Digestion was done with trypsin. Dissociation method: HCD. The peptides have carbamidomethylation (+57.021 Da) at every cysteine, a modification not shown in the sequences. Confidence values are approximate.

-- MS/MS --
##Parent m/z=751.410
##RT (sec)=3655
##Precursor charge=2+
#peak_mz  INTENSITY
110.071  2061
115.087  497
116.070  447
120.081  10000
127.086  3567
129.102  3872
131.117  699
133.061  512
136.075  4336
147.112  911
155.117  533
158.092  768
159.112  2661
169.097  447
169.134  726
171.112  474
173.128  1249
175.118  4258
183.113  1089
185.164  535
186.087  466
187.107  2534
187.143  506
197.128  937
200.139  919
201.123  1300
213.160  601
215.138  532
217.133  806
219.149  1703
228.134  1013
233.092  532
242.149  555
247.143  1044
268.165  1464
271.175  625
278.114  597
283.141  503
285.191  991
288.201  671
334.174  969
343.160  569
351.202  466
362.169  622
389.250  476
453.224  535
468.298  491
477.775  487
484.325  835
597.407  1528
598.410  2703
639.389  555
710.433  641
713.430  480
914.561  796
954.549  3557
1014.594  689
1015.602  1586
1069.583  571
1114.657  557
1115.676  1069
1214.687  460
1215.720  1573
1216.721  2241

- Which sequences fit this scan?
  SVFVDPFAHITLR (prob. 99%)

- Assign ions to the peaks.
  110.071 is H immonium, 120.081 is F immonium, 158.092 is y(1)-17, 159.112 is a(2), 169.097 is b(2)-18, 175.118 is y(1), 187.107 is b(2), 271.175 is y(2)-17, 288.201 is y(2), 334.174 is b(3), 362.169 is FVD internal, 389.250 is y(3), 453.224 is PFAH internal, 477.775 is y(8)^2+, 484.325 is y(4)-18, 639.389 is y(5), 710.433 is y(6), 954.549 is y(8), 1069.583 is y(9)

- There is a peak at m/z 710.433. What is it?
  Ion y(6) is the peak at m/z 710.433: the last 6 residues (AHITLR), charge 1+.